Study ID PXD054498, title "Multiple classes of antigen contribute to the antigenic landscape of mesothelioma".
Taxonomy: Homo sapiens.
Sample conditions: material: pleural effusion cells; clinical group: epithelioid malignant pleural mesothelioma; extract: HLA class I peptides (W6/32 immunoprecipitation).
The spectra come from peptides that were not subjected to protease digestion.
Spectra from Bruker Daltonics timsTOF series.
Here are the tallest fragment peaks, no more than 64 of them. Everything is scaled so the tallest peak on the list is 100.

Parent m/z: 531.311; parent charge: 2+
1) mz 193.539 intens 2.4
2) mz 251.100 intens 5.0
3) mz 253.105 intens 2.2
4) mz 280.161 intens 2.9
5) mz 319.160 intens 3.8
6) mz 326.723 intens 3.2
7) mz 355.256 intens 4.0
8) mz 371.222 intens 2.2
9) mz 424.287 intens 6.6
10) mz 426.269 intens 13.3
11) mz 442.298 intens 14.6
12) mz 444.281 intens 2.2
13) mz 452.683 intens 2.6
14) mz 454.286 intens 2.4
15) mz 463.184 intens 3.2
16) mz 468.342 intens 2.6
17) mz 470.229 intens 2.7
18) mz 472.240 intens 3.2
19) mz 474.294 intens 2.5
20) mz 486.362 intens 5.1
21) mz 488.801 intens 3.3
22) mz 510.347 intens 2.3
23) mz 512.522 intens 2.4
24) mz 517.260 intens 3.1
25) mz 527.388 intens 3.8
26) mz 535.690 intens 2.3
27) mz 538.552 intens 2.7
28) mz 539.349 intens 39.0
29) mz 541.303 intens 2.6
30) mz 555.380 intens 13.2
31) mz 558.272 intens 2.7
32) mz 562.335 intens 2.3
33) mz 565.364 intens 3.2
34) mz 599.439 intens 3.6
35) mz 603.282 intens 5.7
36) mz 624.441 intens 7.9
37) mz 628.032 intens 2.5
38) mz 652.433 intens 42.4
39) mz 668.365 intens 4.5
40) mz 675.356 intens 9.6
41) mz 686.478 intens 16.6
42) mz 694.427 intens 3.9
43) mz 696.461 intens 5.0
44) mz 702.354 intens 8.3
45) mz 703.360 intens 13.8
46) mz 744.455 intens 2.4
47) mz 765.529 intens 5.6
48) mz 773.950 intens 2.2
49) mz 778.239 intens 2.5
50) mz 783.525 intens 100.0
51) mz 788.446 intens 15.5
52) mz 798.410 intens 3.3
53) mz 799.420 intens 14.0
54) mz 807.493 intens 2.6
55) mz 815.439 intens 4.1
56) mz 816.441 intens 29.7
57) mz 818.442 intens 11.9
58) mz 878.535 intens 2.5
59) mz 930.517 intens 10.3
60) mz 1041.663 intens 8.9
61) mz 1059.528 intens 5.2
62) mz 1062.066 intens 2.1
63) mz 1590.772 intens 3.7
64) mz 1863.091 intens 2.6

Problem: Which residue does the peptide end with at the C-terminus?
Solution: Leucine or isoleucine, symbol L/I.

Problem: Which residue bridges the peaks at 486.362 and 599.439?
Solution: A difference of 113.077 is observed; it matches leucine or isoleucine (L/I), residue mass 113.084.

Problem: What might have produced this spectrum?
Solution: DYPSIKLII
Probability correct: 0.99

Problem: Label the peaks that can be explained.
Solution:
  783.525 y7
  652.433 int. PSIKLI
  539.349 int. PSIKL
  686.478 y6
  442.298 int. SIKL
  799.420 b7-18
  426.269 int. PSIK
  930.517 b8
  765.529 y7-18
  486.362 y4
  251.100 a2
  599.439 y5
  463.184 b4